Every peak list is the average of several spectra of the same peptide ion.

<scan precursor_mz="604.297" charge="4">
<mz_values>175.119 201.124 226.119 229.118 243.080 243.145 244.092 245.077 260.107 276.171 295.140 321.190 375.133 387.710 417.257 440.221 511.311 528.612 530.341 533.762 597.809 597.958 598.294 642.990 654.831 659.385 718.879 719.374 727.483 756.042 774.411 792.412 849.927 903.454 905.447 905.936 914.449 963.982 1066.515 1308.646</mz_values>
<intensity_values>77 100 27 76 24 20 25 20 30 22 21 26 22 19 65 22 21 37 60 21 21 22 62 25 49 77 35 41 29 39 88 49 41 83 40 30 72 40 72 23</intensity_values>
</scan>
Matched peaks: 175.119 is y1 | 417.257 is y3 | 530.341 is y4 | 659.385 is y5 | 774.411 is y6 | 387.710 is y6++ | 903.454 is y7 | 1066.515 is y8 | 533.762 is y8++ | 597.809 is y9++ | 1308.646 is y10 | 654.831 is y10++ | 718.879 is y11++ | 792.412 is y12++ | 528.612 is y12+++ | 849.927 is y13++ | 914.449 is y14++ | 963.982 is y15++ | 642.990 is y15+++ | 260.107 is b2 | 375.133 is b3 | 321.190 is y5-H2O++ | 905.447 is y14-H2O++ | 905.936 is y14-NH3++ | 243.080 is b2-NH3 | 201.124 is DL-CO internal | 229.118 is DL internal | 243.145 is KN internal | 244.092 is QD internal | 245.077 is ED internal | 276.171 is FK internal | 719.374 is y11++ isotope
Potential peptides:
1) MQDLVEDFKNKYEDEINKR (firm, 99%)
Modifications: none | Explained intensity: 85% | Backbone bonds with an ion: 16 of 18 | Residues the ladder does not order: M1-Q2, N17-K18

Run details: Species: Homo sapiens. Ions fragmented via HCD.